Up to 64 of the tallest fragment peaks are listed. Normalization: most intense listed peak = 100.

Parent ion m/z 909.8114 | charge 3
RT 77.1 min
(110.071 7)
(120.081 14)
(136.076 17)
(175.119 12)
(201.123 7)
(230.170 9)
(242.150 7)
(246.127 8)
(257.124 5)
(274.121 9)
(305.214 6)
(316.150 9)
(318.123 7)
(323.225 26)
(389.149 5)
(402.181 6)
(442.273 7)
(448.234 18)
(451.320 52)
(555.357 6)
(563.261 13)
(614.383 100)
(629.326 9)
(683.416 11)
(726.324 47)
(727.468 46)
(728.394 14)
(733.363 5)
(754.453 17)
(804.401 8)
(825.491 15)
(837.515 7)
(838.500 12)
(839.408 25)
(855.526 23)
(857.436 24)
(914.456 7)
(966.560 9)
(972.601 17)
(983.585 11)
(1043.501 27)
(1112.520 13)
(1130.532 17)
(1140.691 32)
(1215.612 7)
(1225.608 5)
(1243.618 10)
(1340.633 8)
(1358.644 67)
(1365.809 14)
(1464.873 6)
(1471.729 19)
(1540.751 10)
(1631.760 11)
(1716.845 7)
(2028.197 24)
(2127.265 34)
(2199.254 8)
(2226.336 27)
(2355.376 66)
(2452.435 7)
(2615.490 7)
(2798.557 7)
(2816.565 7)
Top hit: ITREEVEGESLDLC[Carbamidomethyl]LQQLYK[TMTpro], 99%
Mods: carbamidomethylation on C14 and a TMTpro tag on K20; Chemical formula: C112[13C]7H196N28[15N]2O40S; Calculated mass: 2726.4121 Da; Precursor mass error: +0.1 ppm; Order not shown by the fragments: I1-E5
Peak assignments: {"imm. Y": 136.076, "int. SL": 201.123, "int. LQ": 242.150, "int. LC[Carbamidomethyl]-CO": 246.127, "int. QQ": 257.124, "int. LC[Carbamidomethyl]": 274.121, "cleaved tag": 305.214, "int. SLD": 316.150, "int. DLC[Carbamidomethyl]": 389.149, "int. C[Carbamidomethyl]LQ": 402.181, "y1": 451.320, "y2": 614.383, "b5": 629.326, "y3": 727.468, "b6": 728.394, "y4-H2O": 837.515, "y4-NH3": 838.500, "y4": 855.526, "b7": 857.436, "b8": 914.456, "y5-NH3": 966.560, "y5": 983.585, "b9": 1043.501, "b10-H2O": 1112.520, "b10": 1130.532, "b11-H2O": 1225.608, "b11": 1243.618, "b12-H2O": 1340.633, "b12": 1358.644, "b13": 1471.729, "b14": 1631.760}

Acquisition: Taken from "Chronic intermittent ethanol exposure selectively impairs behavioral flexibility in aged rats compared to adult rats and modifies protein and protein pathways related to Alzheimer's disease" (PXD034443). The sample under study is from Rattus norvegicus. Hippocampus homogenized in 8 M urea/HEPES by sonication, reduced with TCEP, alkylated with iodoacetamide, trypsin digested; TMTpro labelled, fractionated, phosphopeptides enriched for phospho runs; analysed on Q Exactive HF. Sample details: material: hippocampus; time: young adult (8 weeks old at start); tmt mix: ethanol gavage and water gavage rats; fraction: 16. enzyme=trypsin. The mass spectrometer used for acquisition was Q Exactive HF.